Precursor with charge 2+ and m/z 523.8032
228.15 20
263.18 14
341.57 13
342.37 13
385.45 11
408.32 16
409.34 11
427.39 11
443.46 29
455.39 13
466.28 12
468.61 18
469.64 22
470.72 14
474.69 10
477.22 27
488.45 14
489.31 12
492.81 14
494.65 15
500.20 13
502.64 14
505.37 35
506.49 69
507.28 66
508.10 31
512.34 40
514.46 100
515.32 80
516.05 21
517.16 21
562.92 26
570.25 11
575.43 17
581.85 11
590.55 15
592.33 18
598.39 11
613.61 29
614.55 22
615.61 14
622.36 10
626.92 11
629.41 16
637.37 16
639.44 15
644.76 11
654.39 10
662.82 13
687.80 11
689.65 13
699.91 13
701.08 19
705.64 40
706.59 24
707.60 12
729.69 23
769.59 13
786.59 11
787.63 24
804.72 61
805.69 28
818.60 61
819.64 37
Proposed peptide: NQVLALFNK
Reliability: 98%
Elemental formula: C48H79N13O13; Monoisotopic mass: 1045.5920 Da; Precursor error: -0.2 ppm; Share of listed intensity explained: 22%
Peak annotations:
m/z 342.37: b3
m/z 408.32: y3
m/z 455.39: b4
m/z 514.46: parent-H2O^2+
m/z 592.33: y5
m/z 622.36: b6-NH3
m/z 639.44: b6
m/z 705.64: y6
m/z 786.59: b7
m/z 804.72: y7
m/z 805.69: y7 13C

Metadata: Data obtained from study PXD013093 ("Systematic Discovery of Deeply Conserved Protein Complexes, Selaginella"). The sample derives from Selaginella moellendorffii. Conditions of this sample: run type: fraction series; material: green tissue; extract: native protein extract, size exclusion chromatography; fraction: SEC fraction 03. Protein digestion was performed with trypsin. Instrument = Orbitrap Fusion Lumos. The fragment scans are low resolution (about ±0.5 m/z).